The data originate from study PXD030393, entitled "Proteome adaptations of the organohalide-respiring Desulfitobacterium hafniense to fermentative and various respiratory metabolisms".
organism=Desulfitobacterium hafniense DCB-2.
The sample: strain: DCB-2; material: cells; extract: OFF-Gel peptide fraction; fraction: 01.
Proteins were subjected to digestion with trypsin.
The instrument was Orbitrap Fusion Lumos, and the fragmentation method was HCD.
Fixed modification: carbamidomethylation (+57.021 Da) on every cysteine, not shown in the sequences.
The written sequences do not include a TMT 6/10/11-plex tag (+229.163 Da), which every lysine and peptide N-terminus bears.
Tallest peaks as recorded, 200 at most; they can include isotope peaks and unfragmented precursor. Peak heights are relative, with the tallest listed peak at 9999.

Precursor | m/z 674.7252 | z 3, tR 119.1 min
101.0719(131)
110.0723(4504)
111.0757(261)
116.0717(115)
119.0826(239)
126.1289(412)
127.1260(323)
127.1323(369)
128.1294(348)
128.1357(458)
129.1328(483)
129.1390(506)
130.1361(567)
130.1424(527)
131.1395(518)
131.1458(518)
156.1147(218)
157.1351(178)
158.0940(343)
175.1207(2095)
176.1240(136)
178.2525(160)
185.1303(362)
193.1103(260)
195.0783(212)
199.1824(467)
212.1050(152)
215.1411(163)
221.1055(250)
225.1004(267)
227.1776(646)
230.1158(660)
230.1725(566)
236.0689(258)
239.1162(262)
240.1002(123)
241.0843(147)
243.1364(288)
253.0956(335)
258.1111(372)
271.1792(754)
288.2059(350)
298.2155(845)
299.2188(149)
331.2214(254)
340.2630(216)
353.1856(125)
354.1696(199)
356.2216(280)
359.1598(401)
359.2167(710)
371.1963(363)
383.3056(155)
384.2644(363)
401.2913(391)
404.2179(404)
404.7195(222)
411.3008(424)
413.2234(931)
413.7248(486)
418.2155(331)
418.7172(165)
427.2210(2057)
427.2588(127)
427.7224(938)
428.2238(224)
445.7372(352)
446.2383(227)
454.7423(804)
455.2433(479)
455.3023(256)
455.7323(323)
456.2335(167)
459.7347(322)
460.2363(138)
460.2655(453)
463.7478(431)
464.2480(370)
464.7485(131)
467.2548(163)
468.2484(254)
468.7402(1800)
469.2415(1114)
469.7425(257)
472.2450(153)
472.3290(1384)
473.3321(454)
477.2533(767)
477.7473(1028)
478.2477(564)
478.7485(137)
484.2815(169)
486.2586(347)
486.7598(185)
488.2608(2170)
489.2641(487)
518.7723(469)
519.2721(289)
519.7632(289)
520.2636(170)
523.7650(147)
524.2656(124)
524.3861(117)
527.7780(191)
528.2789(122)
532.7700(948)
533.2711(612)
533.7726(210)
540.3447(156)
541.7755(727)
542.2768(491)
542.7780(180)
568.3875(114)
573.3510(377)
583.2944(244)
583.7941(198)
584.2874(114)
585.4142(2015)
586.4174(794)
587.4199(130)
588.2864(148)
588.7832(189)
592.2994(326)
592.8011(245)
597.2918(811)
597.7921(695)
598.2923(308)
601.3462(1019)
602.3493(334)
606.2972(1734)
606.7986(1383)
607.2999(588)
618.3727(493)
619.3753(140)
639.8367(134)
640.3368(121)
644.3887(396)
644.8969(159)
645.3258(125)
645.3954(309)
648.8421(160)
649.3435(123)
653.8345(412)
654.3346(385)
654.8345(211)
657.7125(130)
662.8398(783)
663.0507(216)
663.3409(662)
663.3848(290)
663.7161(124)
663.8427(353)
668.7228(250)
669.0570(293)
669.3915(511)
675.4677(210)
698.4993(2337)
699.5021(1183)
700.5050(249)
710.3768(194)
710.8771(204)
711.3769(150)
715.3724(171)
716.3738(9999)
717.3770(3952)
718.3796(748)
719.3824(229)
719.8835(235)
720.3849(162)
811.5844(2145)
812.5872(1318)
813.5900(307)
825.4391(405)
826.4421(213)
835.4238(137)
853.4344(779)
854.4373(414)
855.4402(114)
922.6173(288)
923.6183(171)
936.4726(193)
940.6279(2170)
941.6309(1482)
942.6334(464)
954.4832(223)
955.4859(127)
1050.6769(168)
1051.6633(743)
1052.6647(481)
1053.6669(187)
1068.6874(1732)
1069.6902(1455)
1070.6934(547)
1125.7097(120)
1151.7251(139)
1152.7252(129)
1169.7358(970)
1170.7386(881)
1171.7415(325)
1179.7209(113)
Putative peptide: EEIDHTQELLIALLR 99%
PTMs: only the fixed ones | Elemental formula: C87[13C]4H153N22[15N]O28 | Theoretical neutral mass: 2021.1360 Da | Precursor error: +8.8 ppm | Matched intensity: 84% | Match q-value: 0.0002 | Protein match: Argininosuccinate lyase (argH, B8FWX3) | Taxon: Desulfitobacterium hafniense | Precursor neutral mass: 2021.154 Da | Order not shown by the fragments: none
Interpreted peaks:
* 101.0719 = Imm-Q
* 110.0723 = Imm-H
* 111.0757 = Imm-H M+1
* 126.1289 = reporter
* 127.1260 = reporter
* 127.1323 = reporter
* 128.1294 = reporter
* 128.1357 = reporter
* 129.1328 = reporter
* 129.1390 = reporter
* 130.1361 = reporter
* 130.1424 = reporter
* 131.1395 = reporter
* 131.1458 = reporter
* 157.1351 = int IA-CO
* 158.0940 = y1-NH3
* 175.1207 = y1
* 176.1240 = y1 M+1
* 185.1303 = int IA
* 199.1824 = int LL-CO
* 212.1050 = int TQ-H2O
* 215.1411 = int EI-CO
* 221.1055 = int HT-H2O
* 225.1004 = int DH-CO
* 227.1776 = int LL
* 230.1158 = int TQ
* 230.1725 = whole tag
* 239.1162 = int HT
* 240.1002 = int QE-H2O
* 243.1364 = int EI
* 253.0956 = int DH
* 258.1111 = int QE
* 271.1792 = y2-NH3
* 288.2059 = y2
* 298.2155 = int LIA
* 299.2188 = int LIA M+1
* 331.2214 = a1
* 340.2630 = int LLI
* 353.1856 = int QEL-H2O
* 356.2216 = int ELL
* 359.1598 = int TQE
* 359.2167 = b1
* 371.1963 = int QEL
* 384.2644 = y3-NH3
* 401.2913 = y3
* 411.3008 = int LLIA
* 418.2155 = b5-H2O++
* 418.7172 = b5-H2O++ M+1
* 427.2210 = b5++
* 427.7224 = b5++ M+1
* 428.2238 = b5++ M+2
* 455.3023 = y4-NH3
* 460.2655 = a2
* 468.7402 = b6-H2O++
* 469.2415 = b6-H2O++ M+1
* 469.7425 = b6-H2O++ M+2
* 472.2450 = int TQEL
* 472.3290 = y4
* 473.3321 = y4 M+1
* 477.7473 = b6++
* 478.2477 = b6++ M+1
* 478.7485 = b6++ M+2
* 484.2815 = int QELL
* 488.2608 = b2
* 489.2641 = b2 M+1
* 532.7700 = b7-H2O++
* 533.2711 = b7-H2O++ M+1
* 533.7726 = b7-H2O++ M+2
* 541.7755 = b7++
* 542.2768 = b7++ M+1
* 542.7780 = b7++ M+2
* 568.3875 = y5-NH3
* 573.3510 = a3
* 585.4142 = y5
* 586.4174 = y5 M+1
* 587.4199 = y5 M+2
* 597.2918 = b8-H2O++
* 597.7921 = b8-H2O++ M+1
* 598.2923 = b8-H2O++ M+2
* 601.3462 = b3
* 602.3493 = b3 M+1
* 606.2972 = b8++
* 606.7986 = b8++ M+1
* 607.2999 = b8++ M+2
* 653.8345 = b9-H2O++
* 654.3346 = b9-H2O++ M+1
* 654.8345 = b9-H2O++ M+2
* 662.8398 = b9++
* 663.3409 = b9++ M+1
* 663.8427 = b9++ M+2
* 668.7228 = precursor-H2O+++
* 669.0570 = precursor-H2O+++ M+1
* 669.3915 = precursor-H2O+++ M+2
* 698.4993 = y6
* 699.5021 = y6 M+1
* 700.5050 = y6 M+2
* 710.3768 = b10-H2O++
* 710.8771 = b10-H2O++ M+1
* 711.3769 = b10-H2O++ M+2
* 716.3738 = b4
* 717.3770 = b4 M+1
* 718.3796 = b4 M+2
* 719.3824 = b4 M+3
* 811.5844 = y7
* 812.5872 = y7 M+1
* 813.5900 = y7 M+2
* 825.4391 = a5
* 826.4421 = a5 M+1
* 835.4238 = b5-H2O
* 853.4344 = b5
* 854.4373 = b5 M+1
* 855.4402 = b5 M+2
* 922.6173 = y8-H2O
* 923.6183 = y8-H2O M+1
* 936.4726 = b6-H2O
* 940.6279 = y8
* 941.6309 = y8 M+1
* 942.6334 = y8 M+2
* 954.4832 = b6
* 955.4859 = b6 M+1
* 1050.6769 = y9-H2O
* 1051.6633 = y9-NH3
* 1052.6647 = y9-NH3 M+1
* 1053.6669 = y9-NH3 M+2
* 1068.6874 = y9
* 1069.6902 = y9 M+1
* 1070.6934 = y9 M+2
* 1151.7251 = y10-H2O
* 1152.7252 = y10-H2O M+1
* 1169.7358 = y10
* 1170.7386 = y10 M+1
* 1171.7415 = y10 M+2